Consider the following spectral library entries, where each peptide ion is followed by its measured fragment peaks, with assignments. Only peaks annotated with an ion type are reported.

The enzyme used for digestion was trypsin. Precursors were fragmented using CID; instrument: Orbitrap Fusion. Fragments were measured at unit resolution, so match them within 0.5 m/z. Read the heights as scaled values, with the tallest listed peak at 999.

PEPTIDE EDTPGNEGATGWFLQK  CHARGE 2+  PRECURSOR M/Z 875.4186
1405.70 = 41 "y13 13C"
1404.74 = 68 "y13"
1362.61 = 49 "b13"
1250.67 = 34 "y11"
1215.48 = 71 "b12"
1197.51 = 38 "b12-H2O"
1137.69 = 34 "y10 13C"
1136.58 = 91 "y10"
1008.62 = 130 "y9 13C"
1007.53 = 250 "y9"
990.52 = 271 "y9-NH3"
955.32 = 50 "b10-NH3"
954.40 = 33 "b10-H2O"
933.49 = 33 "y8-NH3"
862.64 = 40 "y7-H2O 13C"
861.62 = 95 "y7-H2O"
853.34 = 62 "b9-H2O"
779.46 = 65 "y6 13C"
778.41 = 201 "y6"
753.63 = 365 "y14²⁺"
744.47 = 127 "y14-H2O²⁺"
743.28 = 52 "b7"
725.23 = 151 "b7-H2O"
722.44 = 38 "y5 13C"
721.34 = 79 "y5"
702.85 = 999 "y13²⁺"
536.34 = 46 "y4 13C"
535.42 = 253 "y4"
388.28 = 61 "y3"
Estimated confidence: very high

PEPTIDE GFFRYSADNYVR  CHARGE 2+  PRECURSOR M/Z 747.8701
1321.58 = 75 "b11 13C"
1320.57 = 91 "b11"
1221.50 = 135 "b10"
1058.59 = 95 "b9"
987.49 = 264 "y8"
945.37 = 431 "b8 13C"
944.48 = 862 "b8"
825.35 = 75 "y7 13C"
824.42 = 197 "y7"
812.37 = 73 "b7-NH3"
738.84 = 595 "p-H2O²⁺"
737.36 = 89 "y6"
671.52 = 71 "b5"
645.87 = 125 "y10²⁺"
552.39 = 318 "y4 13C"
551.34 = 999 "y4"
508.36 = 138 "b4"
Estimated confidence: very high

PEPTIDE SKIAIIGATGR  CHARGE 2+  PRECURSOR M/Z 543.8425
872.40 = 504 "y9 13C"
871.51 = 891 "y9"
759.42 = 348 "y8 13C"
758.44 = 544 "y8"
687.34 = 886 "y7"
683.48 = 229 "b7"
626.37 = 670 "b6"
574.28 = 671 "y6"
514.26 = 254 "b5 13C"
513.35 = 845 "b5"
462.19 = 262 "y5 13C"
461.28 = 999 "y5"
404.18 = 437 "y4"
400.34 = 232 "b4"
329.22 = 526 "b3"
311.24 = 201 "b3-H2O"
216.23 = 450 "b2"
199.08 = 246 "b2-NH3"
Estimated confidence: very high

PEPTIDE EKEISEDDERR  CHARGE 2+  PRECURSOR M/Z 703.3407
1231.44 = 38 "b10"
1075.60 = 65 "b9"
1057.36 = 24 "b9-H2O"
947.37 = 40 "b8 13C"
946.38 = 52 "b8"
929.31 = 51 "b8-NH3"
889.35 = 33 "y7-NH3"
831.58 = 31 "b7"
694.58 = 999 "p-H2O²⁺"
672.35 = 73 "y5-H2O"
639.06 = 102 "y10²⁺"
575.18 = 103 "y4"
557.25 = 52 "y4-H2O"
460.27 = 75 "y3"
442.41 = 49 "y3-H2O"
331.32 = 81 "y2"
Estimated confidence: very high